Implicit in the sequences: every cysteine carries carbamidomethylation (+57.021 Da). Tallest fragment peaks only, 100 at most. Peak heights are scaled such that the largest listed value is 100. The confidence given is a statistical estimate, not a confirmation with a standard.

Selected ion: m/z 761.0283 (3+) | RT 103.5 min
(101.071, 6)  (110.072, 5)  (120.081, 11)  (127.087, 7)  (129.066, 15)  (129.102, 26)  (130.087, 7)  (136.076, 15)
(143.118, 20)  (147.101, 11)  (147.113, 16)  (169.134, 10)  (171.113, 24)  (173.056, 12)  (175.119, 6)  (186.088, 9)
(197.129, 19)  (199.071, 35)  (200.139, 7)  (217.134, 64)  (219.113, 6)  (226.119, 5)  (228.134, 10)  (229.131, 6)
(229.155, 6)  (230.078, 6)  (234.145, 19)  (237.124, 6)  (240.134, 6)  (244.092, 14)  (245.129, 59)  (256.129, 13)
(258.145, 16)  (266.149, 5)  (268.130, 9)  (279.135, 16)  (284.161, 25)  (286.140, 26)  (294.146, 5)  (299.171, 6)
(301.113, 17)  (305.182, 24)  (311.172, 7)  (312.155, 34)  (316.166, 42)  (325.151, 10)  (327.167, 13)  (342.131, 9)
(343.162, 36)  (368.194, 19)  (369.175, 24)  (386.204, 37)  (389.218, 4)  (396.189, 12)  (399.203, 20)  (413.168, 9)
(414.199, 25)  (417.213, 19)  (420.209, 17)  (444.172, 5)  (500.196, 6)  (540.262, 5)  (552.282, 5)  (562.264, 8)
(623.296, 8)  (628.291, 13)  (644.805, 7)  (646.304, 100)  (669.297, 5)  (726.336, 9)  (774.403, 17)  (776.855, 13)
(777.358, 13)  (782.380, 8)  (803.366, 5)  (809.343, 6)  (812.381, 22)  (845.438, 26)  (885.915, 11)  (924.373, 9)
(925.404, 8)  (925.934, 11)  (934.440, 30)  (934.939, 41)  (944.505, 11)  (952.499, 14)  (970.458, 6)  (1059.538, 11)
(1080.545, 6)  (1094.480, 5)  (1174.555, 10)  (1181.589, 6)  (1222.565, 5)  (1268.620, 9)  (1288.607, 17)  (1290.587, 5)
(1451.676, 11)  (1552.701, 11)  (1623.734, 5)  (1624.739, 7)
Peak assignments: 120.081 imm F | 129.102 y1-H2O | 130.087 y1-NH3 | 136.076 imm Y | 147.113 y1 | 173.056 b2 | 226.119 internal GAP | 228.134 internal GLG | 234.145 y2 | 258.145 a3 | 268.130 b3-H2O | 286.140 b3 | 299.171 internal GLGA | 305.182 y3 | 316.166 internal APF | 325.151 b4-H2O | 342.131 internal PED | 343.162 b4 | 386.204 a5 | 396.189 b5-H2O | 413.168 internal PEDA | 414.199 b5 | 417.213 internal PFAT | 420.209 y4 | 444.172 internal NDDV | 500.196 internal PEDAS | 628.291 y6-H2O | 644.805 y12^2 | 646.304 y6 | 726.336 y13^2 | 774.403 y7 | 776.855 y14^2 | 777.358 y14^2 iso1 | 812.381 y15^2 | 845.438 y8 | 885.915 y16^2 | 925.934 y17-NH3^2 | 934.440 y17^2 | 934.939 y17^2 iso1 | 944.505 y9 | 1059.538 y10 | 1174.555 y11 | 1288.607 y12 | 1451.676 y13
Call: DGLGAPFATYNDDVAKPEDASK [near certain, 99%]
PTMs: none
Chemical formula: C99H149N25O37
Calculated mass: 2280.0546 Da
Order not fixed by the main ion series: D1-G2, P17-E18

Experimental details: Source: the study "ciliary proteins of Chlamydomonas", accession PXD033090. Species: Chlamydomonas reinhardtii. Conditions of this sample: strain: 21gr (CC-1690, mt+); genotype: wild type; material: cilia. The digestion used trypsin. Data were collected with HCD fragmentation on Q Exactive HF.